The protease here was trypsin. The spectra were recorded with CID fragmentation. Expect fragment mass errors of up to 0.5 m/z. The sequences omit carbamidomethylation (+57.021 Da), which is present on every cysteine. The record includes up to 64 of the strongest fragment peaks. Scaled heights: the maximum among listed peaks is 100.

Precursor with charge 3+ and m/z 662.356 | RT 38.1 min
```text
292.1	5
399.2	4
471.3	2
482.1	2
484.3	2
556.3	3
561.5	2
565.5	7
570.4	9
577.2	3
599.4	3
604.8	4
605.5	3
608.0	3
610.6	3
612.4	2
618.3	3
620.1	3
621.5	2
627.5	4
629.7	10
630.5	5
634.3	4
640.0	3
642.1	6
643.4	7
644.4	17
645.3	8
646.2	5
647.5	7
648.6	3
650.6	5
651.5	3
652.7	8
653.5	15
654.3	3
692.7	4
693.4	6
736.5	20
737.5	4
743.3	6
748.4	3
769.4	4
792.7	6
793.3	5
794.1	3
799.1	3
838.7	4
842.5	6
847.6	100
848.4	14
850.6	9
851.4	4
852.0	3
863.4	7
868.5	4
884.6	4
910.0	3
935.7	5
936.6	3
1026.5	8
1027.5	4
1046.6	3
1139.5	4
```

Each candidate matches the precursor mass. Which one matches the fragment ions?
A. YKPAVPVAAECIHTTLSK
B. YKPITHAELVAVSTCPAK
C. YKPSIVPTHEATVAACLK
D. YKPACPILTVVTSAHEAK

Candidate D. Ion matches (b and y): 6 for A, 6 for B, 8 for C and 11 for D.

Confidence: 99%
Assigned peaks: 484.3 -> y_4; 743.3 -> y_7; 842.5 -> y_8; 471.3 -> y_9 2+; 799.1 -> y_15 2+; 847.6 -> y_16 2+; 292.1 -> b_2